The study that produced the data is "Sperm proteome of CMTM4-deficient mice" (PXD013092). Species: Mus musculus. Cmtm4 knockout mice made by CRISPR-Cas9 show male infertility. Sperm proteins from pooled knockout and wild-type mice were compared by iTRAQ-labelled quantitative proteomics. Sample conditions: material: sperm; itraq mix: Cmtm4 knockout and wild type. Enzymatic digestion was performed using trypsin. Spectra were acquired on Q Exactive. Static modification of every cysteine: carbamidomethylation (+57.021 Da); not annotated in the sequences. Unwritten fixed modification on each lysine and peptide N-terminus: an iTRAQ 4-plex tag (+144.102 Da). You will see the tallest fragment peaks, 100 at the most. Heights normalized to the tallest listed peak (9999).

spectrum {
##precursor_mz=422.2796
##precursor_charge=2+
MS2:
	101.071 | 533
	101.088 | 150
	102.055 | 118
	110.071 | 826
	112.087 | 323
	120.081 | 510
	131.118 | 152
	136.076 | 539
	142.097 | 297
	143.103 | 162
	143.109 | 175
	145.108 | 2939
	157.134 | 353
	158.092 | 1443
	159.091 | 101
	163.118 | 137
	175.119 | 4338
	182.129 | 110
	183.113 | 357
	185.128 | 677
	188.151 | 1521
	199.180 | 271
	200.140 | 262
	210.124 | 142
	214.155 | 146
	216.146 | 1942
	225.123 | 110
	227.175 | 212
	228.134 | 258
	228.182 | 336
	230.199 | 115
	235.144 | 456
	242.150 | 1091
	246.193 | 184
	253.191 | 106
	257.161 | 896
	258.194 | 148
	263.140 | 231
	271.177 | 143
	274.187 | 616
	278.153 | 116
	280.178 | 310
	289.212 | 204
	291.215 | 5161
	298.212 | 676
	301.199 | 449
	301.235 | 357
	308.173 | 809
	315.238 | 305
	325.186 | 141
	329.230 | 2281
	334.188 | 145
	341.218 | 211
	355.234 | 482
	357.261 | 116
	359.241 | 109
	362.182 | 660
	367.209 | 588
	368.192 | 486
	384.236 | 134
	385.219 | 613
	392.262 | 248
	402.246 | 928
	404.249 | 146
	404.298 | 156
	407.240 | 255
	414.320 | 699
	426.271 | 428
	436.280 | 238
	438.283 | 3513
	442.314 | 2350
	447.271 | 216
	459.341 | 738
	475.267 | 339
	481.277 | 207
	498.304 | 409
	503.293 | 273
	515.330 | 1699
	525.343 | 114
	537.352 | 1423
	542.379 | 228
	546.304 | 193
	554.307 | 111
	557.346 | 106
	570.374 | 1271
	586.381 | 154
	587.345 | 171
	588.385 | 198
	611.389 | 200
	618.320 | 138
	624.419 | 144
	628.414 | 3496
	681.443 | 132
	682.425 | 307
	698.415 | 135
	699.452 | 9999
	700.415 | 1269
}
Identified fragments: 175.119 is y(1) +R; 274.187 is y(2) +V; 515.330 is y(5) +VAA; 628.414 is y(6) +L; 216.146 is b(1) +A; 329.230 is b(2) +L; 570.374 is b(5) +VAA; 158.092 is y(1)-NH3; 257.161 is y(2)-NH3; 498.304 is y(5)-NH3; 611.389 is y(6)-NH3; 188.151 is a(1); 301.235 is a(2); 542.379 is a(5); 242.150 is internal-VAA; 341.218 is internal-VAAV; 355.234 is internal-LVAA; 112.087 is immonium R-NH3; 145.108 is cleaved tag
Shortlist:
* ALVAAVR | 60%
* none of these | 40%